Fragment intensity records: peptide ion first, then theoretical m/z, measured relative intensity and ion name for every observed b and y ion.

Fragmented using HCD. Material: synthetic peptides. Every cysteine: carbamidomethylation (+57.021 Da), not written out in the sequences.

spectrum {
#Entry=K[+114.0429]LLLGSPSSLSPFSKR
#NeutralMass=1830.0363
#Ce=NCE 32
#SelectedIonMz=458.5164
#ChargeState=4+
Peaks
634.367 ... 100 y5
553.304 ... 84 y10++
469.313 ... 77 b3
721.399 ... 66 y6
369.205 ... 53 y10+++
504.777 ... 48 y9++
175.119 ... 38 y1
639.419 ... 34 b5
317.687 ... 33 y5++
1008.547 ... 33 y9
356.229 ... 31 b2
921.515 ... 31 y8
390.246 ... 28 y3
461.261 ... 28 y8++
537.314 ... 27 y4
625.330 ... 23 y12++
834.483 ... 22 y7
361.203 ... 21 y6++
726.451 ... 20 b6
582.397 ... 9 b4
596.820 ... 8 y11++
681.872 ... 8 y13++
417.745 ... 7 y7++
1105.600 ... 6 y10
303.214 ... 4 y2
291.702 ... 3 b4++
}

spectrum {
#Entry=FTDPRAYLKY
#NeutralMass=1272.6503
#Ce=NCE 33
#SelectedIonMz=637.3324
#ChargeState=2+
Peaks
964.489 ... 100 b8
455.761 ... 94 y7++
910.515 ... 94 y7
310.176 ... 51 y2
851.405 ... 51 b7
182.081 ... 25 y1
249.123 ... 20 b2
364.150 ... 11 b3
546.795 ... 9 b9++
1025.542 ... 9 y8
1092.584 ... 8 b9
426.206 ... 6 b7++
1126.589 ... 6 y9
563.798 ... 5 y9++
617.304 ... 5 b5
688.341 ... 5 b6
423.260 ... 4 y3
513.274 ... 3 y8++
482.748 ... 2 b8++
657.361 ... 2 y5
813.462 ... 2 y6
}

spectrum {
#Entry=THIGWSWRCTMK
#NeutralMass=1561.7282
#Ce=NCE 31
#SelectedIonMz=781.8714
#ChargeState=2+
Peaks
239.114 ... 100 b2
1211.545 ... 69 y9
1324.629 ... 51 y10
352.198 ... 40 b3
968.444 ... 18 y7
662.818 ... 15 y10++
731.348 ... 15 y11++
1154.523 ... 11 y8
643.298 ... 10 b10++
708.819 ... 8 b11++
409.219 ... 7 b4
695.333 ... 5 y5
595.299 ... 4 b5
881.412 ... 4 y6
278.153 ... 3 y2
539.232 ... 3 y4
606.276 ... 2 y9++
682.331 ... 2 b6
1024.511 ... 2 b8
1285.589 ... 2 b10
1416.630 ... 2 b11
592.775 ... 1 b9++
}

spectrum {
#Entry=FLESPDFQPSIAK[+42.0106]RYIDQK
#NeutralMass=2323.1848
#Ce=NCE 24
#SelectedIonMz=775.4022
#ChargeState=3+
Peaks
924.486 ... 100 y15++
1032.523 ... 90 y17++
968.002 ... 60 y16++
261.160 ... 45 b2
390.202 ... 18 b3
680.883 ... 17 y11++
275.171 ... 12 y2
477.234 ... 11 b4
818.446 ... 10 y13++
1360.758 ... 8 y11
1089.547 ... 7 b18++
744.912 ... 6 y12++
147.113 ... 3 y1
875.960 ... 3 y14++
1089.066 ... 2 y18++
}

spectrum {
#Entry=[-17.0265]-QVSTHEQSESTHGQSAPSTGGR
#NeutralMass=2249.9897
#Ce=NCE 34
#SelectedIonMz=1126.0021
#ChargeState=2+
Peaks
574.294 ... 100 y6
917.444 ... 74 y10
665.289 ... 63 b6
536.246 ... 50 b5
1054.502 ... 44 y11
1242.582 ... 44 y13
732.363 ... 37 y8
793.348 ... 36 b7
1458.657 ... 36 y15
1586.715 ... 32 y16
645.331 ... 30 y7
926.912 ... 26 y18++
1155.550 ... 24 y12
1009.422 ... 23 b9
1715.758 ... 19 y17
1371.625 ... 17 y14
289.162 ... 16 y3
1096.454 ... 15 b10
860.422 ... 14 y9
880.380 ... 13 b8
1519.641 ... 12 b14
858.383 ... 11 y17++
1334.561 ... 11 b12
1020.952 ... 10 y20++
1677.710 ... 10 b16
175.119 ... 9 y1
390.210 ... 8 y4
477.242 ... 8 y5
977.436 ... 8 y19++
1010.436 ... 7 b20++
1197.502 ... 7 b11
1391.582 ... 6 b13
1606.673 ... 5 b15
232.140 ... 3 y2
839.359 ... 3 b16++
}